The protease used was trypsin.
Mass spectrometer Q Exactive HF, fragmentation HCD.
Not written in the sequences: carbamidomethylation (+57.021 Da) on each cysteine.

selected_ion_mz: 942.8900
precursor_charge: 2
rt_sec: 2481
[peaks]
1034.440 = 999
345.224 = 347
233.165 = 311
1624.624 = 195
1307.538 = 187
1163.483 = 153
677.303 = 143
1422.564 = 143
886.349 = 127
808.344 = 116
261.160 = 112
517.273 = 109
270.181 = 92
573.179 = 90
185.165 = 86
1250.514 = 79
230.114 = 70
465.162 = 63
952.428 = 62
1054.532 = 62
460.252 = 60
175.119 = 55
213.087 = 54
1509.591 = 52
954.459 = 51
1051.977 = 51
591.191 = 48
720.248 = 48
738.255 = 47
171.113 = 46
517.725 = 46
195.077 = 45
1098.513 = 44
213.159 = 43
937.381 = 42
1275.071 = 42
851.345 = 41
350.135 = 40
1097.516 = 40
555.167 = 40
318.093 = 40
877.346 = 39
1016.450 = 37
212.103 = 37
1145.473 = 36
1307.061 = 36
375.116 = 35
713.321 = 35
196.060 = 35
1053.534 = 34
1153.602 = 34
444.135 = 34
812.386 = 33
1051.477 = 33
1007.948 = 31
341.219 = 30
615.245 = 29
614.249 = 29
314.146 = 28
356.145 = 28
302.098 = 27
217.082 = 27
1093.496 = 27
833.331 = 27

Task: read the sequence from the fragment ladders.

The 2+ precursor ion, m/z 942.8900, has neutral mass 1883.765 Da.

Reading the y ions from the C-terminus, with water plus a proton (19.018) as the start:
y1 175.119: +156.101 = R
y3 345.224: +170.105 = possibly A + V, or G + L/I
y4 460.252: +115.028 = perhaps D
y5 517.273: +57.021 = G
y6 677.303: +160.030 = C(+57.02)
y7 808.344: +131.041 = M
y8 937.381: +129.037 = E
y9 1034.440: +97.059 = P
y10 1163.483: +129.043 = E
y11 1250.514: +87.031 = S
y12 1307.538: +57.024 = G
y13 1422.564: +115.026 = D
y14 1509.591: +87.027 = S
y15 1624.624: +115.033 = perhaps D
Last y ion to whole peptide (MH+): 260.15 = possibly F + L/I

Reading from the N-terminal end, the b series starts at a proton (1.007):
b2 261.160: +260.153 = possibly F + L/I
b ion 851.345: +590.185 = residues not identified by this step

The steps fix [gap 260.153][gap 115.033]SDGSEPEMCG[gap 115.028][gap 170.105]R, where a mass stands for residues that they leave open.

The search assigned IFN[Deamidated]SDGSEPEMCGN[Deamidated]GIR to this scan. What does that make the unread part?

IF weighs 260.152, for the gap of 260.153.
N[Deamidated] weighs 115.027, for the gap of 115.033.
N[Deamidated] weighs 115.027, for the gap of 115.028.
GI weighs 170.106, for the gap of 170.105.
The peptide's calculated mass is 1883.767 Da.

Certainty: confident, 99%
Fragment matches: {"y9": 1034.440, "y3": 345.224, "a2": 233.165, "y15": 1624.624, "y12": 1307.538, "y10": 1163.483, "y6": 677.303, "y13": 1422.564, "y16++": 886.349, "y7": 808.344, "b2": 261.160, "y5": 517.273, "y11": 1250.514, "internal FN[Deamidated]SD": 465.162, "y4": 460.252, "y1": 175.119, "y14": 1509.591, "internal GI": 171.113, "y9++": 517.725, "y8": 937.381, "b8": 851.345, "internal FN[Deamidated]S": 350.135, "internal N[Deamidated]SD": 318.093, "y16-H2O++": 877.346, "y10-H2O": 1145.473, "internal N[Deamidated]SDG": 375.116, "internal EPE": 356.145, "internal SE": 217.082, "b8-H2O": 833.331}